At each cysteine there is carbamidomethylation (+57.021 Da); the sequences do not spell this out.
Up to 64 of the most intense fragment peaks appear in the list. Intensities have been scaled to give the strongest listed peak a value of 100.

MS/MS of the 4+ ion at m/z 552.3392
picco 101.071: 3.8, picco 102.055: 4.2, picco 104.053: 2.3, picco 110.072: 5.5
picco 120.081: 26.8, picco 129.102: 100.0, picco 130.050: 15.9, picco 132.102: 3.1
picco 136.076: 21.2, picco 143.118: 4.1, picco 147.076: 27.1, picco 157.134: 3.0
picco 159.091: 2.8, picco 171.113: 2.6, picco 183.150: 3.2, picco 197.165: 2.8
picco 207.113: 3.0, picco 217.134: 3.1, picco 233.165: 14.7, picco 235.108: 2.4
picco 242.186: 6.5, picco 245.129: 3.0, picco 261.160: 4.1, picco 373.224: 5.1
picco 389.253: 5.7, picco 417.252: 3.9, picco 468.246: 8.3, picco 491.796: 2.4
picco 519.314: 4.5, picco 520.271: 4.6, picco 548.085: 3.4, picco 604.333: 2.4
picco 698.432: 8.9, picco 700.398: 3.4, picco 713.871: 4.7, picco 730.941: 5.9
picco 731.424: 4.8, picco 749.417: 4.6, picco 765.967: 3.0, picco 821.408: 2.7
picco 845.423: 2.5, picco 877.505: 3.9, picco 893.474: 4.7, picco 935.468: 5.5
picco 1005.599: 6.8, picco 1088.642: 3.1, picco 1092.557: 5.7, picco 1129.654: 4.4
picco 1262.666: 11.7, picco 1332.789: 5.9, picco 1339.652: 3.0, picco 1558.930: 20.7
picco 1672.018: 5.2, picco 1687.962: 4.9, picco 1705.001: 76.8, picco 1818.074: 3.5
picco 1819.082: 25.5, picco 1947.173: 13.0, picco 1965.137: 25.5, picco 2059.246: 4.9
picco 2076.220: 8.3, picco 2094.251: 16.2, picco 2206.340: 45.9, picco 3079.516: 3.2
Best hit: IKFLPFKVVEKKTKPYIQ [99%]
Molecular formula: C109H176N24O24
Precursor mass error: -0.6 ppm
Share of listed intensity explained: 56%
Bonds covered: 12 of 17
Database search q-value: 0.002
Protein: Endoplasmic reticulum chaperone BiP (Hspa5, P20029)
Taxon: Mus musculus
Neutral mass: 2205.328 Da
Fragment ions:
mz,ion
147.076,y1
520.271,y4
749.417,y6
877.505,y7
1005.599,y8
1332.789,y11
730.941,y12^2
1705.001,y14
1818.074,y15
1965.137,y16
698.432,y17^3
242.186,b2
389.253,b3
1947.173,b16
130.050,y1-NH3
1687.962,y14-NH3
2076.220,y17-NH3
548.085,parent-NH3^4
2206.340,parent
217.134,PF-CO internal
233.165,FL-CO internal
245.129,PF internal
261.160,FL internal
373.224,PFK internal
700.398,PFKVVE internal
101.071,immonium Q
102.055,immonium E
120.081,immonium F
136.076,immonium Y

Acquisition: organism=Mus musculus. Enzyme field: none; sample not digested. Acquisition was done on Q Exactive.